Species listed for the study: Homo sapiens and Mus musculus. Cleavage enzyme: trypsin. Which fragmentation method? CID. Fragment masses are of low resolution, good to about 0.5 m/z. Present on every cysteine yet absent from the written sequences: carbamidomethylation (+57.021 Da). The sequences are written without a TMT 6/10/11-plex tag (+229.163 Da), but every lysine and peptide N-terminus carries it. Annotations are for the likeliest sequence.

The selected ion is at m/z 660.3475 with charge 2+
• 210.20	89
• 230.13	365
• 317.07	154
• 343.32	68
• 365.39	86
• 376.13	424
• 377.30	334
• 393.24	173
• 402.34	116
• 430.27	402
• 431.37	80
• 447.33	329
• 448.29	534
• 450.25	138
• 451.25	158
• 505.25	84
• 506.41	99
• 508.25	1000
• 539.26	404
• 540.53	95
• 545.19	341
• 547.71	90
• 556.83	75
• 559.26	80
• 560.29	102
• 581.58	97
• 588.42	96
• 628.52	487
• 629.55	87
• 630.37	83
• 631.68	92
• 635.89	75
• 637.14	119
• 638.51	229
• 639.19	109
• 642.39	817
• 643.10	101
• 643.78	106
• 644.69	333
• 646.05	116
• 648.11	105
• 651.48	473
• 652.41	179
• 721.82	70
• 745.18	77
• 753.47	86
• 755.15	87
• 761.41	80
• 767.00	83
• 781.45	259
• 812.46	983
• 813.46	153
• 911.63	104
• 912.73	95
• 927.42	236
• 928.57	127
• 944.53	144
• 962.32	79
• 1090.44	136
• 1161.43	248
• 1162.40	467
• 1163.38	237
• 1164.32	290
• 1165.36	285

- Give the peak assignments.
  376.13 is y1 | 539.26 is y2 | 812.46 is y5 | 927.42 is y6 | 393.24 is b1 | 508.25 is b2 | 781.45 is b5 | 944.53 is b6 | 365.39 is a1 | 651.48 is prec-H2O++ | 813.46 is y5 isotope | 928.57 is y6 isotope

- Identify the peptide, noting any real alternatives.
  1) YDGSEYK | 95%

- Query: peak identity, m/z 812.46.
  Peak at m/z 812.46, assigned y5: the last 5 residues (GSEYK), charge 1+.

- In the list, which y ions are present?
  y1, y2, y5 and y6.